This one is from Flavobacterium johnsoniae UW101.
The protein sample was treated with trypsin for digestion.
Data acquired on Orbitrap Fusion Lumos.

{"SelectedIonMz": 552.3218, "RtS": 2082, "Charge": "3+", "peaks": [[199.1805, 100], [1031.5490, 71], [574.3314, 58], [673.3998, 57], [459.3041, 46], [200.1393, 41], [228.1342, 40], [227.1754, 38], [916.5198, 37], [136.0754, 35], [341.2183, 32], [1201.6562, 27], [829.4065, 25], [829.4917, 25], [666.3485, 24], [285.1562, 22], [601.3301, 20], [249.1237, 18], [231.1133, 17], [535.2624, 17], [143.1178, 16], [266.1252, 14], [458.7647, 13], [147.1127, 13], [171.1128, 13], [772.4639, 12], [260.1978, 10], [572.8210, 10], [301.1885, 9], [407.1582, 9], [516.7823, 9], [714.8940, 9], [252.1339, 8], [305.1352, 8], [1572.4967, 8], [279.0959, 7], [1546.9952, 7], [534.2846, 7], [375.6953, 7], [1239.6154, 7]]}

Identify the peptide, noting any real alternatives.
{"LINLGIDSGVVDGKVR": "99%"}

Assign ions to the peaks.
459.30 y4; 574.33 y5; 673.40 y6; 772.46 y7; 829.49 y8; 916.52 y9; 458.76 y9++; 1031.55 y10; 572.82 y11++; 1201.66 y12; 601.33 y12++; 714.89 y14++; 227.18 b2; 341.22 b3; 199.18 a2; 143.12 int(LG-CO); 171.11 int(LG); 200.14 int(IN-CO); 228.13 int(IN); 285.16 int(NLG)

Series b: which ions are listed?
b2 and b3.

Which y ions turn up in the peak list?
y4, y5, y6, y7, y8, y9, y10, y11, y12 and y14.

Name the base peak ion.
m/z 199.1805 represents a2, namely the first 2 residues (LI), charge 1+, minus CO.